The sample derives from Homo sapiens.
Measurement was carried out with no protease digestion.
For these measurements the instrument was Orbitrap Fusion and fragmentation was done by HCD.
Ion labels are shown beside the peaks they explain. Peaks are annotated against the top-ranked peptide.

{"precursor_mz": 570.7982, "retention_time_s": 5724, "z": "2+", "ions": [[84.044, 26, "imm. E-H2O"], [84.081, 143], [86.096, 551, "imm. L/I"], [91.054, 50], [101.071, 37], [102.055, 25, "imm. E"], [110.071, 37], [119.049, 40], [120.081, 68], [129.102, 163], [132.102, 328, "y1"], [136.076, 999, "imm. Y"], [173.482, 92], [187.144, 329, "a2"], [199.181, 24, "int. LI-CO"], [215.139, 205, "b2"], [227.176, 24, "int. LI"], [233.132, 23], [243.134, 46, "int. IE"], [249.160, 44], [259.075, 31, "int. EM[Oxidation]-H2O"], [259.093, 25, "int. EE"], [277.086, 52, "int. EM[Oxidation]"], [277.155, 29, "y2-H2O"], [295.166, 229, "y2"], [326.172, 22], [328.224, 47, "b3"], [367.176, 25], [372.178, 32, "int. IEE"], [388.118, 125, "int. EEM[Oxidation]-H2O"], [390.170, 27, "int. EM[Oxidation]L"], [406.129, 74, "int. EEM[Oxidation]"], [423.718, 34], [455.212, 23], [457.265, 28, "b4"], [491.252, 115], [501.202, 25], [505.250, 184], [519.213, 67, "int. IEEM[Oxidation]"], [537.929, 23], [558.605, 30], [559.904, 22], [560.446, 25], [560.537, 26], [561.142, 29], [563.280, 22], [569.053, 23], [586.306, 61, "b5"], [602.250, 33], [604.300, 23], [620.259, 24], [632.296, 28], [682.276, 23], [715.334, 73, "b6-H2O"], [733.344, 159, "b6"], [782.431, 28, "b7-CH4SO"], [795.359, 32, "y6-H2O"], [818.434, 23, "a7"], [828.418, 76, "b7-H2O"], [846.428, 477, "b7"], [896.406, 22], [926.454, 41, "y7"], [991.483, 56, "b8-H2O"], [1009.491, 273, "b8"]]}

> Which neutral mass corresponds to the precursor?
1139.582 Da = 2 × (m/z − 1.00728).

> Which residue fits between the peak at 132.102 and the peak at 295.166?
Observed difference: 163.064. Matching residue: tyrosine (Y). Residue mass: 163.063.

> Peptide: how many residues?
The peptide has 9 residues.

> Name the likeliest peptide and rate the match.
TLIEEM[Oxidation]LYL - 0.99

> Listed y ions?
y1, y2 and y7.

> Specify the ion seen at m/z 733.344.
m/z 733.344 is labelled b6, which refers to the first 6 residues (TLIEEM), charge 1+.